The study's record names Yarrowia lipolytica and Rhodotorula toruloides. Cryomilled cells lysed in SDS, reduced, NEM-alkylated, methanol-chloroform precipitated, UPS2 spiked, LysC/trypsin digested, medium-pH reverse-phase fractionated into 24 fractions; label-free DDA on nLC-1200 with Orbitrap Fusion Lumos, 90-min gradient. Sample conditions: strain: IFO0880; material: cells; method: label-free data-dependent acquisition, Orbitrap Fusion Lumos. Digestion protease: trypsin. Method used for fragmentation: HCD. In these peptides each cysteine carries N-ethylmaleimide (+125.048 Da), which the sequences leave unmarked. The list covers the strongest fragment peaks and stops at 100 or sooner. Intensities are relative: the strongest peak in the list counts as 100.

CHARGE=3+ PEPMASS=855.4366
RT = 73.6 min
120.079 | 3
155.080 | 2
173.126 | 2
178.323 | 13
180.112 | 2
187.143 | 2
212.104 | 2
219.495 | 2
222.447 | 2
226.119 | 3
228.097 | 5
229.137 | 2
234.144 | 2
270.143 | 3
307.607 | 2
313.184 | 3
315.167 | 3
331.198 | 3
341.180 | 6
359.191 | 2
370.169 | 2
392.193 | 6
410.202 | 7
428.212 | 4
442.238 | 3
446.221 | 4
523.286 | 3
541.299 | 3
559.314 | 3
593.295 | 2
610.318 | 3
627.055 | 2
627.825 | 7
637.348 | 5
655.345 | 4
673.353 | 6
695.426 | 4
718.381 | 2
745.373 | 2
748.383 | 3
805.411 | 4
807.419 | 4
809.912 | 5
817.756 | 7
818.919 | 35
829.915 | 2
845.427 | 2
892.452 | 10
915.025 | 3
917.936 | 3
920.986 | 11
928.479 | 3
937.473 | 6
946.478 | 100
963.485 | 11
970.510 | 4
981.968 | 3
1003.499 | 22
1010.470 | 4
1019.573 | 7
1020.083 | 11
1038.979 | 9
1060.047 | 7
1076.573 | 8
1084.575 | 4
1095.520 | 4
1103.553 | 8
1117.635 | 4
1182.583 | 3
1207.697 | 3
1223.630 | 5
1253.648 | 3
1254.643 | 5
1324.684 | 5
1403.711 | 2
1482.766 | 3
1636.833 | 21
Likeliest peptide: ASSISLNPSAPGSATFLASSYLHASK
How sure: 0.65
Other contenders: ASSISINPSAPGSATFLASSYLHASK, 0.35
Measured neutral mass: 2563.288 Da
Labelled peaks for the leading candidate:
  120.079 immonium F
  155.080 internal PG
  212.104 internal NP
  226.119 internal APG
  228.097 b3-H2O
  234.144 y2
  315.167 internal SLN
  331.198 a4
  341.180 b4-H2O
  359.191 b4
  370.169 internal NPSA
  410.202 internal PSAPG
  428.212 b5-H2O
  442.238 y4
  446.221 b5
  541.299 b6-H2O
  559.314 b6
  655.345 b7-H2O
  673.353 b7
  718.381 y6
  805.411 y7
  809.912 y16-H2O²⁺
  818.919 y16²⁺
  845.427 y17-H2O²⁺
  892.452 y8
  928.479 b10
  937.473 y19-H2O²⁺
  946.478 y19²⁺
  963.485 y9
  1003.499 y20²⁺
  1060.047 y21²⁺
  1076.573 y10
  1103.553 y22²⁺
  1223.630 y11
  1324.684 y12
  1482.766 y14
  1636.833 y16